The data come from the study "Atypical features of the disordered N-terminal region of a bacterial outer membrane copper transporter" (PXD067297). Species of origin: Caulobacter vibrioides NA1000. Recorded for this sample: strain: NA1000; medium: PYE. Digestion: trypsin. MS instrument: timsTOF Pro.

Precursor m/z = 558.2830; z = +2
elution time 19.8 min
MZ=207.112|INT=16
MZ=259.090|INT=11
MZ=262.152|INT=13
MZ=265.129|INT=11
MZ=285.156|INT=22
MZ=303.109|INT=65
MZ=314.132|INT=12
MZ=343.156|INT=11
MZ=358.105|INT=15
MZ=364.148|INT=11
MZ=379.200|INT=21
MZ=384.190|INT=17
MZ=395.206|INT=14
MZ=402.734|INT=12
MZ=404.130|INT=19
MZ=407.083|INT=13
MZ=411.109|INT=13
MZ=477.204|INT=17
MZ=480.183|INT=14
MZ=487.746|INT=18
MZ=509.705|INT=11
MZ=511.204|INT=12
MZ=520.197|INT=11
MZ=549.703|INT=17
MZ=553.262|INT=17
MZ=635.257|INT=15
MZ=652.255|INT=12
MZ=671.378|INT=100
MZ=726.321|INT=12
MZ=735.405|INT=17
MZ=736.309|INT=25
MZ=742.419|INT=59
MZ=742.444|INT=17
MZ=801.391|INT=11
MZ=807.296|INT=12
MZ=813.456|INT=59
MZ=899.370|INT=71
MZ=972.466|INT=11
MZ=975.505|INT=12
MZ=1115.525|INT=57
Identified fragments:
* 671.38 = y7
* 742.42 = y8
* 813.46 = y9
* 303.11 = b3
* 384.19 = int(PSGAA)
Leading candidate: AAC(cam)AALPSGAAR [low]
Precursor neutral mass: 1114.551 Da